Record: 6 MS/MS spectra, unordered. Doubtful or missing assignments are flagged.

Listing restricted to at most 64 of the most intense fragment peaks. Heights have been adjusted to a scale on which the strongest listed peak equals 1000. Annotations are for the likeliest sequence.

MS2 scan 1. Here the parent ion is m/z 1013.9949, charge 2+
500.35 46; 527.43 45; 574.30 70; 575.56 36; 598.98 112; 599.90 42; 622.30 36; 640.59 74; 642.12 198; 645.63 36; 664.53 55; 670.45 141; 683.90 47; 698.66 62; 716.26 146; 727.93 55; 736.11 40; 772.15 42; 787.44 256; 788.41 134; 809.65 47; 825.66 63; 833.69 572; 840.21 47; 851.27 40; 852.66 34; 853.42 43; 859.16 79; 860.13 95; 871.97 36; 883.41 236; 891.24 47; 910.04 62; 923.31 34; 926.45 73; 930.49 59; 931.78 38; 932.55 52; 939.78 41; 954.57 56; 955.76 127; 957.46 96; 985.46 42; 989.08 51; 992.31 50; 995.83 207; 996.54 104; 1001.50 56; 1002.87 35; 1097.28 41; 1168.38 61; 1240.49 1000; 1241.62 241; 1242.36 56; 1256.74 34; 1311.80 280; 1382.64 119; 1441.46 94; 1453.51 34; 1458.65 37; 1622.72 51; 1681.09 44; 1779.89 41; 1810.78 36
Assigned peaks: 772.15 -> y8, 930.49 -> y10 +AS, 1001.50 -> y11 +A, 1240.49 -> y14 +PAA, 1311.80 -> y15 +A, 1382.64 -> y16 +A, 833.69 -> y19(2+) +PDA, 883.41 -> y20(2+) +V, 574.30 -> b5, 716.26 -> b7 +AA, 787.44 -> b8 +A, 1168.38 -> b13, 1441.46 -> b16 +SDA, 788.41 -> b8+i, 1241.62 -> y14+i
Ranked matches:
1. FDVPDAAAPAAAASDAPAAEAK, 99%

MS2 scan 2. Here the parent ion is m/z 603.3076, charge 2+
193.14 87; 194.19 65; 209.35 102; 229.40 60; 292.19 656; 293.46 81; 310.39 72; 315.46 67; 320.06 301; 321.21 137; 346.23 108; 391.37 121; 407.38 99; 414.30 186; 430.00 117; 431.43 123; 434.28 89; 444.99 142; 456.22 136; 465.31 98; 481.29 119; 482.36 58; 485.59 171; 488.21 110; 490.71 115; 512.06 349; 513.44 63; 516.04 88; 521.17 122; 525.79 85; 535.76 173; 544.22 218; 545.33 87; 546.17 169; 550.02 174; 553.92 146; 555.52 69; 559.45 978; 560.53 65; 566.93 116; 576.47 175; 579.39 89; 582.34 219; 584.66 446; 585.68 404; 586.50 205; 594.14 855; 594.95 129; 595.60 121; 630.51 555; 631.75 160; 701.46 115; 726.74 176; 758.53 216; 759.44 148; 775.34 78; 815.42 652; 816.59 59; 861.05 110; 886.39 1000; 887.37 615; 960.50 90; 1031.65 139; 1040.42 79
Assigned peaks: 431.43 -> y4, 559.45 -> y5 +Q, 630.51 -> y6 +A, 701.46 -> y7 +A, 758.53 -> y8 +G, 815.42 -> y9 +G, 886.39 -> y10 +A, 320.06 -> b2 +[+57.0215]-YV, 391.37 -> b3 +A, 576.47 -> b6 +GGA, 775.34 -> b8 +AQ, 960.50 -> b10 +NA, 1031.65 -> b11 +A, 229.40 -> y2-NH3, 414.30 -> y4-NH3, 193.14 -> a1, 292.19 -> a2, 594.14 -> precursor-H2O(2+), 560.53 -> y5+i, 816.59 -> y9+i, 887.37 -> y10+i
Ranked matches:
1. [+57.0215]-YVAGGAAQNAAR, 60%
2. something unlisted, 40%

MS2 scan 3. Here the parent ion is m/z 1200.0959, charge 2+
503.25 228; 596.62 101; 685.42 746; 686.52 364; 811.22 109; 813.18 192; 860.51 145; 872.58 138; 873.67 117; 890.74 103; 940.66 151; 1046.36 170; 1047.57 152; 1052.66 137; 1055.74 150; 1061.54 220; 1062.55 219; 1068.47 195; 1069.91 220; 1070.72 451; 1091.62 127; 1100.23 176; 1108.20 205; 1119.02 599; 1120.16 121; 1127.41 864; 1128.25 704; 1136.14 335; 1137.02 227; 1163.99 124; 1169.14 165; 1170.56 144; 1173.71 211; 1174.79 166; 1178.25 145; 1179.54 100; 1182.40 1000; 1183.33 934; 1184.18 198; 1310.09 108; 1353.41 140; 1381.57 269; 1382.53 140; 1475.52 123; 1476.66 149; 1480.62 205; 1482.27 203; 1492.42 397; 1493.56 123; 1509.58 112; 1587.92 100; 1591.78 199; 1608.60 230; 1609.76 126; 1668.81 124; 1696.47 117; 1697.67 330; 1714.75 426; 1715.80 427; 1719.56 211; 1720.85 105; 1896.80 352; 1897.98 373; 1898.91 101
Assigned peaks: -
Ranked matches: no confident match

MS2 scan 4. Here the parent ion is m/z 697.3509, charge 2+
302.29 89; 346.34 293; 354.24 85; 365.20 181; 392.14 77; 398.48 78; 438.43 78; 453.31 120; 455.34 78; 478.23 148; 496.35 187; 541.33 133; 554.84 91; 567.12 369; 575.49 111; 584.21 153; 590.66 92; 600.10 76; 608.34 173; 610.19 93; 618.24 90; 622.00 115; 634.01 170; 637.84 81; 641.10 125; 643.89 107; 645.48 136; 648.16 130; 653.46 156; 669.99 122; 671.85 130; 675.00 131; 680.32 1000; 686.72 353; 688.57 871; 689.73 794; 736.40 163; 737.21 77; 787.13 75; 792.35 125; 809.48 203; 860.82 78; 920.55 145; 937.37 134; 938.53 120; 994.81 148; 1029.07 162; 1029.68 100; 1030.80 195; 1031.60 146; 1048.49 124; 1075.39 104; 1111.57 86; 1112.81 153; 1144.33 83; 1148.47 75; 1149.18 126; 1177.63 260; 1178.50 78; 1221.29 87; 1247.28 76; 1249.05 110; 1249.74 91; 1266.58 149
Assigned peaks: 346.34 -> y3 +QAK, 1029.68 -> y9, 641.10 -> y11(2+) +ND[+21.9819], 365.20 -> b3 +LND[+21.9819], 478.23 -> b4 +L, 736.40 -> b6 +EE, 920.55 -> b8 +AL, 1048.49 -> b9 +Q, 688.57 -> precursor-H2O(2+), 737.21 -> b6+i
Ranked matches:
1. LNDLEEALQQAK with a sodium ion in place of a proton (+21.982 Da) (unlocalised), 90%

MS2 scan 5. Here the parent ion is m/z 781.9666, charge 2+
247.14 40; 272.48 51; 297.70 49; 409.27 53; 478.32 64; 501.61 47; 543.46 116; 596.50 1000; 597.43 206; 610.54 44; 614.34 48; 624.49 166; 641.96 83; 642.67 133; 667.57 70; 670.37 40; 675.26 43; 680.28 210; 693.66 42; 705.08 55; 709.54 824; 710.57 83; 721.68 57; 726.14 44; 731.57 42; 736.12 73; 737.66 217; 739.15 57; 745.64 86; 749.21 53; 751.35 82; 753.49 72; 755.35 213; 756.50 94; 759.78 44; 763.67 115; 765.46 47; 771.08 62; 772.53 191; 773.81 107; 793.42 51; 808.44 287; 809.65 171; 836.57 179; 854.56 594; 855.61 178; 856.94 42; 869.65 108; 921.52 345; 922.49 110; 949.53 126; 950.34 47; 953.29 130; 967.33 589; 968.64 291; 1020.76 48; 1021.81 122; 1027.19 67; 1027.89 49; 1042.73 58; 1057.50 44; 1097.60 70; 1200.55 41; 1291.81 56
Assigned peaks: 596.50 -> y6, 709.54 -> y7 +I, 808.44 -> y8 +V, 921.52 -> y9 +I, 1020.76 -> y10 +V, 543.46 -> b6, 755.35 -> b8 +VI, 854.56 -> b9 +V, 1291.81 -> b14, 624.49 -> b7-H2O, 836.57 -> b9-H2O, 949.53 -> b10-H2O, 614.34 -> a7, 737.66 -> y15-H2O(2+) or b8-H2O, 597.43 -> y6+i, 710.57 -> y7+i, 756.50 -> b8+i, 855.61 -> b9+i, 922.49 -> y9+i, 950.34 -> b10-H2O+i
Ranked matches:
1. ALTGAEVIVIPAGVPR, 90%

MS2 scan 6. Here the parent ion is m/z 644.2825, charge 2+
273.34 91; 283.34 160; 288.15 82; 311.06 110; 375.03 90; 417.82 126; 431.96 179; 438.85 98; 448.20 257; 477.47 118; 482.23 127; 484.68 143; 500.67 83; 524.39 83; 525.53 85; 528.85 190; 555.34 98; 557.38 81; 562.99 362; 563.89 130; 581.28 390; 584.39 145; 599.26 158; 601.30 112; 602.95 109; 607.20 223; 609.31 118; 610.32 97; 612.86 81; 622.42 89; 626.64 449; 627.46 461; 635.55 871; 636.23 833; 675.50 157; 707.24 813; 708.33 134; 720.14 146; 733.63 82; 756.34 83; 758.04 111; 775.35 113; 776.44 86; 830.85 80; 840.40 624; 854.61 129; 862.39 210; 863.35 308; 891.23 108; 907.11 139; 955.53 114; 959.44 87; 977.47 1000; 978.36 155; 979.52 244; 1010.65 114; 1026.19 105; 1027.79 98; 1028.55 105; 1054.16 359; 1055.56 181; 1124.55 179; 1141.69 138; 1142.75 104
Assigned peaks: 581.28 -> y5, 840.40 -> y8 +SGD, 977.47 -> y9 +D[+21.9819], 1124.55 -> y10 +F, 562.99 -> y10(2+), 311.06 -> b2 +YF, 448.20 -> b3 +D[+21.9819], 707.24 -> b6 +SGD, 959.44 -> y9-H2O, 635.55 -> precursor-H2O(2+), 636.23 -> precursor-NH3(2+), 708.33 -> b6+i, 978.36 -> y9+i
Ranked matches:
1. YFDSGDYALSK, carrying a sodium ion in place of a proton (+21.982 Da) at an undetermined site, 90%

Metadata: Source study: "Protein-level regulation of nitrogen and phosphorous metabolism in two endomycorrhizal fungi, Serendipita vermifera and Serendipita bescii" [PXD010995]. The sample was prepared from Serendipita vermifera MAFF 305830. The digest was prepared with trypsin. Fragment m/z values are accurate only to about 0.5.